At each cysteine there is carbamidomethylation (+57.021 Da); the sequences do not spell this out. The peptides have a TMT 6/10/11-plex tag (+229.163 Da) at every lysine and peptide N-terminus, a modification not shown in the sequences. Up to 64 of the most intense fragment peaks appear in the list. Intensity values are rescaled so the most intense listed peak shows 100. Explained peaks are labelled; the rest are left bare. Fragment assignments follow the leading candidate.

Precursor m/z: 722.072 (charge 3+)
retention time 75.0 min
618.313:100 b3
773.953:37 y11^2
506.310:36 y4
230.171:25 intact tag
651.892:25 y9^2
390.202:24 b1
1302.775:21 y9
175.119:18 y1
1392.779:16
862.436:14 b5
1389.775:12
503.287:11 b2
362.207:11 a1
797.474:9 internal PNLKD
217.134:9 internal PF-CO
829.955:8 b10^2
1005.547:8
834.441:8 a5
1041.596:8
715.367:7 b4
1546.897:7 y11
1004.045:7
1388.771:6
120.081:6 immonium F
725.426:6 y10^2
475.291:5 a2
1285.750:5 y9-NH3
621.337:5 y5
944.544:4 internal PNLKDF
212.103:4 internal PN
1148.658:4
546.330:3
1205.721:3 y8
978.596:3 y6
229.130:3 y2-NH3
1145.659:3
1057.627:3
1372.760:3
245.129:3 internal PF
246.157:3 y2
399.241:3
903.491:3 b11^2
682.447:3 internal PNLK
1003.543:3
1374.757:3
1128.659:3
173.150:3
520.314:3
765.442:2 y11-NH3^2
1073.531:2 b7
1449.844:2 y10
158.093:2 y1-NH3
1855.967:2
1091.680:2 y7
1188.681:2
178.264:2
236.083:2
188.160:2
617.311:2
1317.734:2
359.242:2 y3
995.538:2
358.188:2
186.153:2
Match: CLDPFPNLKDFLAR
Posterior probability: 99%
Mods: only the fixed ones | Elemental formula: C94[13C]8H160N22[15N]2O25S | Theoretical neutral mass: 2163.1916 Da | Measured neutral mass: 2163.194 Da

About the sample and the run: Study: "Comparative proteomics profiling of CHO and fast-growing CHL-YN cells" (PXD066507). Material from Cricetulus griseus was analysed. Experimental condition: tmt channels: CHO-K1-IgG cells, CHL-YN-IgG cells, lung tissue (triplicates); fraction: 24. Digestion protease: trypsin. Acquisition: HCD on Orbitrap Fusion Lumos.